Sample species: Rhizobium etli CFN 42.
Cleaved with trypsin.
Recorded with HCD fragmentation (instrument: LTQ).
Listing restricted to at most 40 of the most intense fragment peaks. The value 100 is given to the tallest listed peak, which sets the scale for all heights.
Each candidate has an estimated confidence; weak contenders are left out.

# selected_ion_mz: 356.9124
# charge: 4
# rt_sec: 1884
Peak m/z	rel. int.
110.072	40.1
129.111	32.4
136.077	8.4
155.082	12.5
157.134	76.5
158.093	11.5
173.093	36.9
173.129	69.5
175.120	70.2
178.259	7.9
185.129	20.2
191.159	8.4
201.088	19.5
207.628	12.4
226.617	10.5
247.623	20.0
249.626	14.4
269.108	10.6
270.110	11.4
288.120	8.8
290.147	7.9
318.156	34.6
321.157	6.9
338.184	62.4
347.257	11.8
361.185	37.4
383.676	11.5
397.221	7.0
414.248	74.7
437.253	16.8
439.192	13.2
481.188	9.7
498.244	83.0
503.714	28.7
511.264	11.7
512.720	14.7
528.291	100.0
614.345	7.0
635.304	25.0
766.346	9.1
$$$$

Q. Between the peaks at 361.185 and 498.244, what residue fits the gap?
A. With a residue mass of 137.059, histidine (H) matches the gap of 137.059.

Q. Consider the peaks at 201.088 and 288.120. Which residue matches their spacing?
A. The match is serine (S): gap 87.032, residue mass 87.032.

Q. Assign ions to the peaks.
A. {"175.12": "y1+ +R", "290.15": "y2+ +D", "361.19": "y3+ +A", "498.24": "y4+ +H", "249.63": "y4++", "635.30": "y5+ +H", "318.16": "y5++", "766.35": "y6+ +M", "383.68": "y6++", "512.72": "y8++ +EE", "201.09": "b2+ +AE", "288.12": "b3+ +S", "158.09": "y1-NH3+", "439.19": "y7-H2O++", "503.71": "y8-H2O++", "270.11": "b3-H2O+", "173.09": "a2+", "269.11": "int. MH", "110.07": "imm(H)"}

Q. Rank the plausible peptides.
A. AESIEEMHHADR (very high)

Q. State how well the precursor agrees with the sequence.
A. From the calculated m/z, 356.9110, an error of +3.8 ppm follows.